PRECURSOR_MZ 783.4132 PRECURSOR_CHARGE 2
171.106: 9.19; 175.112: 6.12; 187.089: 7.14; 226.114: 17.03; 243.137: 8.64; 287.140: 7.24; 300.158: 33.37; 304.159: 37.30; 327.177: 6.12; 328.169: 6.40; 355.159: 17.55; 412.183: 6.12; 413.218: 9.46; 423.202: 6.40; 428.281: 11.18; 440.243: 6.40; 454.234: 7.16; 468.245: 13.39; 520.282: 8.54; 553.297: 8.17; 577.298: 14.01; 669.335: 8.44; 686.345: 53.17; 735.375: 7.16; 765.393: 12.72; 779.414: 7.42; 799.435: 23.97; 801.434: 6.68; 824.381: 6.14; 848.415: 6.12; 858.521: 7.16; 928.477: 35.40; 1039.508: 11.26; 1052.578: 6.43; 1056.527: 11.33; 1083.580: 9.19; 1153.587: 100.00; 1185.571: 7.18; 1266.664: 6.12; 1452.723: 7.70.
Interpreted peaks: y2 +ER at 304.159 | y6 at 686.345 | y7 +L at 799.435 | y8 +E at 928.477 | y9 +Q at 1056.527 | y10 +P at 1153.587 | y10²⁺ at 577.298 | y11 +L at 1266.664 | y13 +GE at 1452.723 | b3 +IGE at 300.158 | y2-NH3 at 287.140 | y9-NH3 at 1039.508 | int PQE at 355.159 | int ELPQ at 468.245
Rank 1: IGELPQELPVADER
Confidence in the match: high
Runners-up: nothing close
Modified residues: none
Calculated monoisotopic mass: 1564.8097 Da
Precursor error: +1.4 ppm
Matched intensity: 64%
Bond coverage: 8 of 13
Residues the ladder does not order: G2-E3, P9-D12, E13-R14

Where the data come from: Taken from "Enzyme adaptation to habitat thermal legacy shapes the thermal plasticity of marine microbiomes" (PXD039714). Native proteomes of marine sediment microbial communities from sites along a latitudinal temperature gradient were analysed by shotgun proteomics. The study asks whether enzyme thermal adaptation to habitat temperature (mean annual temperature and variability) explains microbiome thermal plasticity. Conditions of this sample: organism: marine sediment microbial community; material: marine sediment proteome. Peptides were produced with trypsin as the protease. Spectra were acquired on TripleTOF 5600.